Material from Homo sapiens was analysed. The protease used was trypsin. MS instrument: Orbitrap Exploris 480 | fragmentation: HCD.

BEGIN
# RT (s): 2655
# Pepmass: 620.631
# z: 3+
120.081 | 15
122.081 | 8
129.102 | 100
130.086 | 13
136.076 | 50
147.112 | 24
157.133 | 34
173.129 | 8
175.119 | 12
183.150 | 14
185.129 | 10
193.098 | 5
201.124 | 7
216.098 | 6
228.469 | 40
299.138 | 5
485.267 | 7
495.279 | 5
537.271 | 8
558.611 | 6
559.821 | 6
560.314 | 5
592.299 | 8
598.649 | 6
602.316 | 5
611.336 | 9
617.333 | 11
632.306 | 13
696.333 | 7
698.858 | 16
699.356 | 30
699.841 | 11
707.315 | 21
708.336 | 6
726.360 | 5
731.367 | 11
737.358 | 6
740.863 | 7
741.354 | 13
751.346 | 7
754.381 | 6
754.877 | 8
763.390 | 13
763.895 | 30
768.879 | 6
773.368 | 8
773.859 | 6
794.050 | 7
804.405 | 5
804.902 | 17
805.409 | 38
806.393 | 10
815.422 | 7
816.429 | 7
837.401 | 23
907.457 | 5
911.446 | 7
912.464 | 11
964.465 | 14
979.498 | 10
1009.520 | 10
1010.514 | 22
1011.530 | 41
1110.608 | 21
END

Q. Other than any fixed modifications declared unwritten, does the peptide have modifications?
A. Yes, it is modified: oxidation on M6.

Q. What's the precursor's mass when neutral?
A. It is 1858.871 Da, since (m/z − 1.00728) × 3 gives that value.

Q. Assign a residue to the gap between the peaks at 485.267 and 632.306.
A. With a residue mass of 147.035, methionine (M) with oxidation matches the gap of 147.039.

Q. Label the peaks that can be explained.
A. 147.11 is y1; 592.30 is y4; 806.39 is y6; 964.47 is y8; 485.27 is b5; 632.31 is b6; 129.10 is y1-H2O; 130.09 is y1-NH3; 120.08 is b3-H2O^2; 731.37 is b7-CH4SO; 136.08 is immonium Y

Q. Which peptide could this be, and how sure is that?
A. KGADIM[Oxidation]YTGTVDCWRK (confidence 99%)